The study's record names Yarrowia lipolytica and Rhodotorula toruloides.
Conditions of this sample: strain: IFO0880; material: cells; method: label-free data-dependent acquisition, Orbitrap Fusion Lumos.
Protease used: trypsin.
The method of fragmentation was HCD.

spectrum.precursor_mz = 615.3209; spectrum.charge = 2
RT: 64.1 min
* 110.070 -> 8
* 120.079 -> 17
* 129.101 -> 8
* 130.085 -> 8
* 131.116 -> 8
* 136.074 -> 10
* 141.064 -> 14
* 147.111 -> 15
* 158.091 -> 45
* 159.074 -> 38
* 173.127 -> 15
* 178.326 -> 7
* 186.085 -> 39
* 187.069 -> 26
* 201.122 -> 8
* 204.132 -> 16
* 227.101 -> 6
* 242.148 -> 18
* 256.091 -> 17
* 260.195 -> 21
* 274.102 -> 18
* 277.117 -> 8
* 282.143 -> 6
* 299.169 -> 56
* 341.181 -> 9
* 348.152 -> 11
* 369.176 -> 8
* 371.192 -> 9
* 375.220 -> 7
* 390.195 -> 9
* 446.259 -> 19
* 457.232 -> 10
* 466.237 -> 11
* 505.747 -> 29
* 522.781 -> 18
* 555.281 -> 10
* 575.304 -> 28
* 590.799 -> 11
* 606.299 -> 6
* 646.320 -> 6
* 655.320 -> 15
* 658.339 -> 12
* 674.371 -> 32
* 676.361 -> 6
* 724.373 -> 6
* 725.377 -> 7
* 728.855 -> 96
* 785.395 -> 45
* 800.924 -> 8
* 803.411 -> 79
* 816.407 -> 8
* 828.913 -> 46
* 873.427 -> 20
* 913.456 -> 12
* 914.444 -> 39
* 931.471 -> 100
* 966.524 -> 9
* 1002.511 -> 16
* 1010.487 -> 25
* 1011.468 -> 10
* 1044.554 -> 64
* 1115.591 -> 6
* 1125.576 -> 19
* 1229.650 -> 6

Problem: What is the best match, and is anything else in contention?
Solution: NALQQ[Deamidated]VEADLK
Match probability: 0.99

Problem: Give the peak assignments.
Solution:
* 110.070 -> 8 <unassigned>
* 120.079 -> 17 <unassigned>
* 129.101 -> 8 <y1-H2O>
* 130.085 -> 8 <y1-NH3>
* 131.116 -> 8 <unassigned>
* 136.074 -> 10 <unassigned>
* 141.064 -> 14 <unassigned>
* 147.111 -> 15 <y1>
* 158.091 -> 45 <a2>
* 159.074 -> 38 <int AD-CO>
* 173.127 -> 15 <unassigned>
* 178.326 -> 7 <unassigned>
* 186.085 -> 39 <b2>
* 187.069 -> 26 <int AD>
* 201.122 -> 8 <unassigned>
* 204.132 -> 16 <unassigned>
* 227.101 -> 6 <unassigned>
* 242.148 -> 18 <int LQ>
* 256.091 -> 17 <unassigned>
* 260.195 -> 21 <y2>
* 274.102 -> 18 <unassigned>
* 277.117 -> 8 <unassigned>
* 282.143 -> 6 <b3-NH3>
* 299.169 -> 56 <b3>
* 341.181 -> 9 <unassigned>
* 348.152 -> 11 <unassigned>
* 369.176 -> 8 <unassigned>
* 371.192 -> 9 <int LQQ[Deamidated]>
* 375.220 -> 7 <y3>
* 390.195 -> 9 <unassigned>
* 446.259 -> 19 <y4>
* 457.232 -> 10 <y8-H2O^2+>
* 466.237 -> 11 <y8^2+>
* 505.747 -> 29 <unassigned>
* 522.781 -> 18 <y9^2+>
* 555.281 -> 10 <unassigned>
* 575.304 -> 28 <y5>
* 590.799 -> 11 <unassigned>
* 606.299 -> 6 <unassigned>
* 646.320 -> 6 <unassigned>
* 655.320 -> 15 <unassigned>
* 658.339 -> 12 <unassigned>
* 674.371 -> 32 <y6>
* 676.361 -> 6 <unassigned>
* 724.373 -> 6 <unassigned>
* 725.377 -> 7 <unassigned>
* 728.855 -> 96 <unassigned>
* 785.395 -> 45 <y7-H2O>
* 800.924 -> 8 <unassigned>
* 803.411 -> 79 <y7>
* 816.407 -> 8 <unassigned>
* 828.913 -> 46 <unassigned>
* 873.427 -> 20 <unassigned>
* 913.456 -> 12 <y8-H2O>
* 914.444 -> 39 <y8-NH3>
* 931.471 -> 100 <y8>
* 966.524 -> 9 <unassigned>
* 1002.511 -> 16 <unassigned>
* 1010.487 -> 25 <unassigned>
* 1011.468 -> 10 <unassigned>
* 1044.554 -> 64 <y9>
* 1115.591 -> 6 <y10>
* 1125.576 -> 19 <unassigned>
* 1229.650 -> 6 <unassigned>